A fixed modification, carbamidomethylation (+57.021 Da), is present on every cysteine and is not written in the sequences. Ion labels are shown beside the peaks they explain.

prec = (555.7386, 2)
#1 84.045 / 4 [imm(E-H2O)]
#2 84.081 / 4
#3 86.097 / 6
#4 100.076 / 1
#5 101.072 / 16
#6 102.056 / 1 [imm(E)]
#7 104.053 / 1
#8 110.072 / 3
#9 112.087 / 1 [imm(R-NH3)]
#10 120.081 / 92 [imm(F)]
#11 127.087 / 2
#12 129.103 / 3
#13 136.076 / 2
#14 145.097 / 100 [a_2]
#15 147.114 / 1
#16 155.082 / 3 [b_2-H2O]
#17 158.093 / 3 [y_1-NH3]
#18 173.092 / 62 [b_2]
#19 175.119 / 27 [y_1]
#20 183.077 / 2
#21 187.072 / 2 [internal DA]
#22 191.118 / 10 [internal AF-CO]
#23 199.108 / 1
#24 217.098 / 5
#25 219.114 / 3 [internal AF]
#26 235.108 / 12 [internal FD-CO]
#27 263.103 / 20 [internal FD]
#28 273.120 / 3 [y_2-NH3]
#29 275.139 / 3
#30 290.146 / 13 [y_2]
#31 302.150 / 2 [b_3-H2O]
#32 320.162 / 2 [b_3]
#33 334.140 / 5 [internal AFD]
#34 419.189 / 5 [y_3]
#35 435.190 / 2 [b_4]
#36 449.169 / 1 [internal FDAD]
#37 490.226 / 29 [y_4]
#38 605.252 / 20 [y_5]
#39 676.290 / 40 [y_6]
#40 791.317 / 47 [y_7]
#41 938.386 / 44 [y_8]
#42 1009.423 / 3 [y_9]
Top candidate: TAFDADAEDR
Confidence in the match: near certain, 99%
Also possible: n/a
Molecular formula: C45H67N13O20
Precursor error: +0.1 ppm
Intensity explained: 92%
Bonds covered: 9 of 9
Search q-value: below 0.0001
From protein: Uncharacterized protein (Pden_0553, A1AZH1)
Stretches of unproven order: none

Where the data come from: The analysed material came from Paracoccus denitrificans PD1222. Sample details: strain: PD1222; material: cells; time: mid-exponential phase; extract: SDS lysate, tryptic peptides (SP3). Proteins were digested with trypsin. Acquired on Q Exactive.